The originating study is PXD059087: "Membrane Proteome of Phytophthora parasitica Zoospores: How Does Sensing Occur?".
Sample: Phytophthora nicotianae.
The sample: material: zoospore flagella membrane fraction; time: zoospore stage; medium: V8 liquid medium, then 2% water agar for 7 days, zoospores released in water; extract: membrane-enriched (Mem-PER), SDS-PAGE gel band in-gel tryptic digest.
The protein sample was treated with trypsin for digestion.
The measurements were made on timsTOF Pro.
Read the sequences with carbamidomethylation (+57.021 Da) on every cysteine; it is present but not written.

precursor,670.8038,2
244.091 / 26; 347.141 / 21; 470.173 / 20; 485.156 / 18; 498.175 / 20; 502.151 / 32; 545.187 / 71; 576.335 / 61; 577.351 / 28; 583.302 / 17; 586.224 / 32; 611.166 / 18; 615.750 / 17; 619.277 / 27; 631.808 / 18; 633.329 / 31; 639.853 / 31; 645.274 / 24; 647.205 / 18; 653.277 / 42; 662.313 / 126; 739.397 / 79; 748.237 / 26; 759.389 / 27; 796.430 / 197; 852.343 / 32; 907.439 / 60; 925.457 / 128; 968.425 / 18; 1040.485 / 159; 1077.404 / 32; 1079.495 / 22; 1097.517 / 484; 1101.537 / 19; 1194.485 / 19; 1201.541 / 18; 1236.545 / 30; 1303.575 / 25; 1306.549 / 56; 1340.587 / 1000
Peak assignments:
576.335	y6
739.397	y7
796.430	y8
925.457	y9
1040.485	y10
1097.517	y11
244.091	b2
545.187	b5
1194.485	b12
907.439	y9-18
1079.495	y11-18
748.237	b7-17
1077.404	b11-18
1340.587	precursor
Top candidate: NEGDEGYSGSVVK
Reliability: firm, 99%
Elemental formula: C55H85N15O24
Calculated mass: 1339.5892 Da
Cleavages seen: 7 of 12